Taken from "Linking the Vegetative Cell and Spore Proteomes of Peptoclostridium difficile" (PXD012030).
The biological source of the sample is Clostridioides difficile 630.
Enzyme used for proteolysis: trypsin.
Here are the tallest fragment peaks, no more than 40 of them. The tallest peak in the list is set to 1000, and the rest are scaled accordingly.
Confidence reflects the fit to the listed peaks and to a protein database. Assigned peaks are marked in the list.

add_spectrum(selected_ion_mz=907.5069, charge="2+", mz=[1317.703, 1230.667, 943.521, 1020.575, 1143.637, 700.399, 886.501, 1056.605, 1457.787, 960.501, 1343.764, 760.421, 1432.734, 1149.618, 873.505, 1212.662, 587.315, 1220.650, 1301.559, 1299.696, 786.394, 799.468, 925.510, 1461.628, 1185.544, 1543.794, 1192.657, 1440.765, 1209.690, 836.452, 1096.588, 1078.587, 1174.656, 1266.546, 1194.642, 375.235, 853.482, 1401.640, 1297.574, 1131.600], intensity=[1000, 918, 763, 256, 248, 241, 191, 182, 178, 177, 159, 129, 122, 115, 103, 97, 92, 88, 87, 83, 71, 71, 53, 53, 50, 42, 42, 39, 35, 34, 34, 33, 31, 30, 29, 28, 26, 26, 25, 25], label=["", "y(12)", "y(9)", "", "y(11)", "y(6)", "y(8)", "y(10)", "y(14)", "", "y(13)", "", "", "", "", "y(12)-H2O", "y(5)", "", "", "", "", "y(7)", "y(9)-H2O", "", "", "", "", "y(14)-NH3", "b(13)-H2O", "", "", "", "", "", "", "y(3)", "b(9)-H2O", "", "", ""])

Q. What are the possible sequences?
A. GSIVNISSIGSVLPDLSR
Posterior probability: 99%